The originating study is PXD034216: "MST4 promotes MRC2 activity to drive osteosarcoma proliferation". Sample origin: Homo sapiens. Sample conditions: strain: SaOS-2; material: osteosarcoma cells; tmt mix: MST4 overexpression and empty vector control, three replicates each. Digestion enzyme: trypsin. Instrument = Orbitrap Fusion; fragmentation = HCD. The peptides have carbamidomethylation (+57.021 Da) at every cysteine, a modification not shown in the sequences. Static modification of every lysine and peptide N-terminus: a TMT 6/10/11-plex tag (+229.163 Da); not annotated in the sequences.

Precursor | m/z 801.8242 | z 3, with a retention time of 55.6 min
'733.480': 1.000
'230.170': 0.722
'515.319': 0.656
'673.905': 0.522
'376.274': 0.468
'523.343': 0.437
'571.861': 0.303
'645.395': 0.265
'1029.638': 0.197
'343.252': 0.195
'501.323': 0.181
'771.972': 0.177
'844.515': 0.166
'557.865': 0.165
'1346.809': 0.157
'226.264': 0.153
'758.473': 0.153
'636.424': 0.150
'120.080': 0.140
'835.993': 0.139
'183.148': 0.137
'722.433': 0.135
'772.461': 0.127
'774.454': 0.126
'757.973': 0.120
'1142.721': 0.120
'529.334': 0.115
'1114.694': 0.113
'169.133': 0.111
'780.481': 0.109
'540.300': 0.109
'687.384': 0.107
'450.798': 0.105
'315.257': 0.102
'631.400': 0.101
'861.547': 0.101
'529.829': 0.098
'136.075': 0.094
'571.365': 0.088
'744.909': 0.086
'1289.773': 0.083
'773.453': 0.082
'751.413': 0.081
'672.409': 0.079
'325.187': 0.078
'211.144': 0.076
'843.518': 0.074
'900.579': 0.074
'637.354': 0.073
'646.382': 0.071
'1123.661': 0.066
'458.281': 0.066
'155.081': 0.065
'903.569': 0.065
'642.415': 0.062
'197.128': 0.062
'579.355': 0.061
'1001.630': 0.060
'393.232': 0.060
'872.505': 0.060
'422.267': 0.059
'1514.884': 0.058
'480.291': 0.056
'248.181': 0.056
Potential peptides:
1. IAKEEIFGPVQPLFK (0.99)
Mods: only the fixed ones | Theoretical neutral mass: 2402.4546 Da | Precursor mass error: -1.6 ppm | Bonds covered: 12 of 14 | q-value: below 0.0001 | Measured neutral mass: 2402.451 Da
Marked peaks: 120.08: Imm-F, 155.08: GP internal, 169.13: PV-CO internal, 183.15: PL-CO internal, 197.13: PV internal, 211.14: PL internal, 230.17: whole tag, 315.26: a_1, 325.19: PVQ internal, 343.25: b_1, 376.27: y_1, 450.80: b_4++, 515.32: b_5++, 523.34: y_2, 529.33: y_7++, 571.86: b_6++, 636.42: y_3, 645.40: b_7++, 673.91: b_8++, 687.38: AKEE internal, 722.43: b_9++, 733.48: y_4, 771.97: b_10++, 835.99: b_11++, 844.52: y_5-NH3, 861.55: y_5, 900.58: b_4, 1001.63: a_5, 1029.64: b_5, 1114.69: y_8, 1142.72: b_6, 1289.77: b_7, 1346.81: b_8